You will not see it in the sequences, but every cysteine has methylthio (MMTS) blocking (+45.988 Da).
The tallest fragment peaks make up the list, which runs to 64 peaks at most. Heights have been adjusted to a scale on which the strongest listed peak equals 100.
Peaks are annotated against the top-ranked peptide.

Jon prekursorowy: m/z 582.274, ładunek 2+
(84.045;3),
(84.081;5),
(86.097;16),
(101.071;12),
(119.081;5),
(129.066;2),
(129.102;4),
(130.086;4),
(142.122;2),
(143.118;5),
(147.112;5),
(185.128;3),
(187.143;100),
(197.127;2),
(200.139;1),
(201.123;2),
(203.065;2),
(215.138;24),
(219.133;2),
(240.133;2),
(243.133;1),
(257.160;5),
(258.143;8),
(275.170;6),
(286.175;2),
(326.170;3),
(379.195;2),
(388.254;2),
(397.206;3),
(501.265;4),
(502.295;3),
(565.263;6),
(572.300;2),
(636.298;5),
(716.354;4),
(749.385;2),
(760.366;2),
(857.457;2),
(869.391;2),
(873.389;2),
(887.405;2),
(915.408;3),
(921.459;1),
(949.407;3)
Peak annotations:
| m/z | ion |
|---|---|
| 147.11 | y1 +K |
| 397.21 | y3 +YS |
| 949.41 | y8 |
| 215.14 | b2 +TL |
| 129.10 | y1-H2O |
| 130.09 | y1-NH3 |
| 379.20 | y3-H2O |
| 197.13 | b2-H2O |
| 187.14 | a2 |
| 201.12 | internal-LS |
| 240.13 | internal-LSG-H2O |
| 258.14 | internal-LSG |
| 84.08 | immonium K-NH3 |
| 86.10 | immonium L/I |
Peptide candidates:
#1 TLSGFM(+15.99)NYSK - fairly high
Mods: oxidation on M6
Molecular formula: C51H78N12O17S
Theoretical neutral mass: 1162.5329 Da
Intensity explained: 65%
Bond coverage: 3 of 9
Source protein: 1,3-beta-glucan synthase component FKS3 (FKS3, Q04952)
Residues: 868-877
Species: Saccharomyces cerevisiae

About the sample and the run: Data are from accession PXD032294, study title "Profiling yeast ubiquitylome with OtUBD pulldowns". The sample analysed here came from Saccharomyces cerevisiae. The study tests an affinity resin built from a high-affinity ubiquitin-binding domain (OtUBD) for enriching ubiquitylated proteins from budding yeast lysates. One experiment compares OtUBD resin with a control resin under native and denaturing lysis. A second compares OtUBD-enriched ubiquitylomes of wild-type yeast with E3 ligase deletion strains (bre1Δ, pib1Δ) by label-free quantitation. Conditions of this sample: material: whole cell lysate, affinity pulldown eluate; medium: YPD; time: mid-exponential phase. Digestion of the proteins employed trypsin. The peptides were measured on Q Exactive.